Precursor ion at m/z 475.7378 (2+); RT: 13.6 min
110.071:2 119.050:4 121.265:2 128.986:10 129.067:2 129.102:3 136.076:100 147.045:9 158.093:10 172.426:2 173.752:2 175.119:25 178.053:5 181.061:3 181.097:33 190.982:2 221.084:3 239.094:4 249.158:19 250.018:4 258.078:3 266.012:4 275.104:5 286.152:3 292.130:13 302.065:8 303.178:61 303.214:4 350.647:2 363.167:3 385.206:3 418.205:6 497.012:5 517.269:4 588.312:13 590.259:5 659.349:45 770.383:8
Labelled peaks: 175.119 (y1); 303.178 (y3); 418.205 (y4); 517.269 (y5); 588.312 (y6); 659.349 (y7); 292.130 (b2); 363.167 (b3); 158.093 (y1-NH3); 286.152 (y3-NH3); 770.383 (y8-NH3); 385.206 (y8-H2O++); 275.104 (b2-NH3); 129.067 (GA internal); 136.076 (Imm-Y)
Putative peptide: YQAAVDGAR 0.99
Modified residues: none; Chemical formula: C40H63N13O14; Monoisotopic mass: 949.4617 Da; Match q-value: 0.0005; Measured neutral mass: 949.461 Da; Specificity: one end was not made by the enzyme

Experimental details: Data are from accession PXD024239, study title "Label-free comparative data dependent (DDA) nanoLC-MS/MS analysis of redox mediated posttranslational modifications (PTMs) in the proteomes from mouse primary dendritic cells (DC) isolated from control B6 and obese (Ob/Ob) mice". The specimen is from Mus musculus. Digest: trypsin. Instrument for these spectra: Q Exactive HF.